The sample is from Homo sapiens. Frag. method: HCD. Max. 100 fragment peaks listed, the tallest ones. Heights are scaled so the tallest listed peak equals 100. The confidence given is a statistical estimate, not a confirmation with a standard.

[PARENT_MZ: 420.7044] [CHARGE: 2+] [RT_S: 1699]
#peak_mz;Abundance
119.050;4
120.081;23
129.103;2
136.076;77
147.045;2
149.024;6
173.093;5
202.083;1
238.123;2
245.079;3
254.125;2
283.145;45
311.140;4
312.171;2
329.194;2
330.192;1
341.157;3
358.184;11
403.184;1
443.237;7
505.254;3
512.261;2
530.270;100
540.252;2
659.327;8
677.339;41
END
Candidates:
- YFSNRPG | very strong, 99%
Modifications: none
Formula: C38H53N11O11
Calculated monoisotopic mass: 839.3926 Da
Share of listed intensity explained: 92%
Bond coverage: 5 of 6
Organism: Homo sapiens
Order not shown by the fragments: P6-G7
Interpreted peaks: {"173.09": "y2+", "329.19": "y3+", "443.24": "y4+", "530.27": "y5+", "677.34": "y6+", "311.14": "b2+", "312.17": "y3-NH3+", "512.26": "y5-H2O+", "659.33": "y6-H2O+", "283.15": "a2+", "202.08": "int. SN", "358.18": "int. SNR", "505.25": "int. FSNR", "120.08": "imm. F", "136.08": "imm. Y"}